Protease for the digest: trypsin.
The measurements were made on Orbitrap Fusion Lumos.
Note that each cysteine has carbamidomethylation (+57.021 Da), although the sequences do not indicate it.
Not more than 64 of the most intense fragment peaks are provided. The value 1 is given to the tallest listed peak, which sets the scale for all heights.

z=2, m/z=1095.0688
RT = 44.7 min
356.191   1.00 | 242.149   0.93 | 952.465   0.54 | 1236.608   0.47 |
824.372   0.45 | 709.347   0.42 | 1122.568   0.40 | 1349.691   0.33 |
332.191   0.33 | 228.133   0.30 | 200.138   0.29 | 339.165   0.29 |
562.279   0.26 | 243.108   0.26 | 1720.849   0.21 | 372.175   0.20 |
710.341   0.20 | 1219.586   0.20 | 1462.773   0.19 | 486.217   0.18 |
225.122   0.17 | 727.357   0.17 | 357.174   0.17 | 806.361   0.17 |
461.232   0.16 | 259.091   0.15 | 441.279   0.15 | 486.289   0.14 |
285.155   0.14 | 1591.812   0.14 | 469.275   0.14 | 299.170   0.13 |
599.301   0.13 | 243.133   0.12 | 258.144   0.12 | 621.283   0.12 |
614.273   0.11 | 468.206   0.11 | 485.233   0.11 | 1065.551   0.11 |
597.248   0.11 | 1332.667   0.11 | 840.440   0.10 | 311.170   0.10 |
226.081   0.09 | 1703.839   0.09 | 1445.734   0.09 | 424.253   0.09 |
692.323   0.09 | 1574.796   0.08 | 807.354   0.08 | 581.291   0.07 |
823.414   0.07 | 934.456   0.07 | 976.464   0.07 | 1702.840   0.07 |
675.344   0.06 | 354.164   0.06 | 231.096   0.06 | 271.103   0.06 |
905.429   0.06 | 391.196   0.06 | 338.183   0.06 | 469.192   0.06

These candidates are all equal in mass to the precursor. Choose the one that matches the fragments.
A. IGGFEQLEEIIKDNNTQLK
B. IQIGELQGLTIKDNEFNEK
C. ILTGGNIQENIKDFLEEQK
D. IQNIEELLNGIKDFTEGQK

D, peptide IQNIEELLNGIKDFTEGQK.

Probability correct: 99%
Annotated peaks: 200.138: NI-CO internal | 225.122: b2-NH3 | 228.133: NI internal | 231.096: TE internal | 242.149: b2 | 243.108: QN internal | 243.133: IE internal | 258.144: y2-NH3 | 259.091: EE internal | 285.155: LNG internal | 332.191: y3 | 338.183: b3-H2O | 339.165: b3-NH3 | 354.164: IEE-H2O internal | 356.191: b3 | 357.174: NIE internal | 372.175: IEE internal | 391.196: KDF internal | 441.279: a4 | 461.232: y4 | 469.275: b4 | 485.233: QNIE internal | 486.217: NIEE internal | 562.279: y5 | 581.291: b5-NH3 | 675.344: y12^2 | 692.323: y6-NH3 | 709.347: y6 | 727.357: b6 | 806.361: y7-H2O | 807.354: y7-NH3 | 823.414: b7-NH3 | 824.372: y7 | 840.440: b7 | 934.456: y8-H2O | 952.465: y8 | 1065.551: y9 | 1122.568: y10 | 1219.586: y11-NH3 | 1236.608: y11 | 1332.667: y12-NH3 | 1349.691: y12 | 1462.773: y13 | 1574.796: y14-NH3 | 1591.812: y14 | 1702.840: y15-H2O | 1703.839: y15-NH3 | 1720.849: y15